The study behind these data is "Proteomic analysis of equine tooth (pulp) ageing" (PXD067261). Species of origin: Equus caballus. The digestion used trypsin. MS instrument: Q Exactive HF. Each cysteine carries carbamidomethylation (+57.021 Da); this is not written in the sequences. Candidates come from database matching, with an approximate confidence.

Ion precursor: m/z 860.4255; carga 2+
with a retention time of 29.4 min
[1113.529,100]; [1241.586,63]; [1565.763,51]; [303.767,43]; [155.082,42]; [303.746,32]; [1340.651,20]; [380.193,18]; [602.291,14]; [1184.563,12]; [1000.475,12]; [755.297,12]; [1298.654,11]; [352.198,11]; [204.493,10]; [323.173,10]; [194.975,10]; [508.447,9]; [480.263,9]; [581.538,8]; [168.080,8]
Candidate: GPPGAVGAP(ox)GVNGAP(ox)GEAGR
Estimated confidence: 40%
Alternatives: something unlisted [60%]
Precursor neutral mass: 1718.836 Da
Peaks accounted for: b2 (155.082) | int(PPGA) (323.173) | a5 (352.198) | b5 (380.193) | y6 (602.291) | y11 (1000.475) | y12 (1113.529) | y13 (1184.563) | y14 (1241.586) | y15 (1340.651) | y18 (1565.763)